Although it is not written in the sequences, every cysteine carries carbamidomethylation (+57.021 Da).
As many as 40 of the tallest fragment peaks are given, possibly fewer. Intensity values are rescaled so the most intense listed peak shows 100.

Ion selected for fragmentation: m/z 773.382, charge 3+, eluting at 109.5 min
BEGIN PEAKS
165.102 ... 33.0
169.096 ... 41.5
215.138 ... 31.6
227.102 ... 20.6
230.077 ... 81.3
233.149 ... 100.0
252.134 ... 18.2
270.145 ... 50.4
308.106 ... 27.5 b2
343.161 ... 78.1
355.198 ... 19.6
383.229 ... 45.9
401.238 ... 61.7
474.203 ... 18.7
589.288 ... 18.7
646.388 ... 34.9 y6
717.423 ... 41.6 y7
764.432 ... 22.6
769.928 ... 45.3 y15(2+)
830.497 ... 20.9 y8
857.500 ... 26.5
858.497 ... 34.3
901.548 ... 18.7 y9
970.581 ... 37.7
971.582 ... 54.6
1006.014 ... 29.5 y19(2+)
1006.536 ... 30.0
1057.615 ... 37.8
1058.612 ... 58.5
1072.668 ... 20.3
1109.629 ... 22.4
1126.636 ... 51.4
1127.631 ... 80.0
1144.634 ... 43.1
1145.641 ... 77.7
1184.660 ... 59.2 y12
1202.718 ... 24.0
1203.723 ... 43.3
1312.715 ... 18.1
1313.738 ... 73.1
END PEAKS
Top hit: FCEDLDPEKPADALATSLGLR
Estimated confidence: highly likely
Modifications: only the fixed ones
Chemical formula: C100H160N26O35S
Share of listed intensity explained: 17%
Cleavages seen: 7 of 20
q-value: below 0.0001
Observed mass: 2317.124 Da
Stretches of unproven order: F1-C2, E3-D6, P7-K9, P10-D12, T16-R21

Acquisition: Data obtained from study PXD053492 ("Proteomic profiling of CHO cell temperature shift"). Species: Cricetulus griseus. The sample: strain: CHO-K1 (monoclonal antibody producing); material: cells; medium: SFM-II; treatment: 37 °C (no shift). The proteins were cleaved with trypsin. Fragmentation: HCD; instrument: Orbitrap Eclipse.